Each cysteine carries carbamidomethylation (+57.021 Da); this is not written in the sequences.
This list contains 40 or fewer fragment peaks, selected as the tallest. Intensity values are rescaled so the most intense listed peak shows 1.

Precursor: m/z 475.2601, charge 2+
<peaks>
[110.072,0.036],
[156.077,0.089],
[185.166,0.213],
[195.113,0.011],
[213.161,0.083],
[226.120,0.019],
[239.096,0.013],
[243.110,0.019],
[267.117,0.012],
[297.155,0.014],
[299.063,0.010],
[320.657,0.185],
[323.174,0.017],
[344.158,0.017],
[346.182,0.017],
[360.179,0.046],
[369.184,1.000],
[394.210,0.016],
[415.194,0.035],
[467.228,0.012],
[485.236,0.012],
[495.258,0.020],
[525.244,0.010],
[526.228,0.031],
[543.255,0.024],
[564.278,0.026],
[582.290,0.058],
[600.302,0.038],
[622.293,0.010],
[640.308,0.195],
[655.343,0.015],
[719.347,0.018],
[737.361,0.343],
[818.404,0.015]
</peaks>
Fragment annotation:
156.077,y1 +H
243.110,y2 +S
344.158,y3 +T
415.194,y4 +A
543.255,y5 +Q
640.308,y6 +P
320.657,y6^2
737.361,y7 +P
369.184,y7^2
213.161,b2 +VL
525.244,y5-18
526.228,y5-17
622.293,y6-18
719.347,y7-18
360.179,y7-18^2
185.166,a2
195.113,internal PP
226.120,internal PQ
297.155,internal PQA
323.174,internal PPQ
394.210,internal PPQA
485.236,internal PQATS
495.258,internal PPQAT
582.290,internal PPQATS
110.072,Imm-H
Candidate: VLPPQATSH
Reliability: near certain, 99%
Taxon: Homo sapiens | Order not shown by the fragments: V1-L2

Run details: organism=Homo sapiens. Fragmentation: HCD.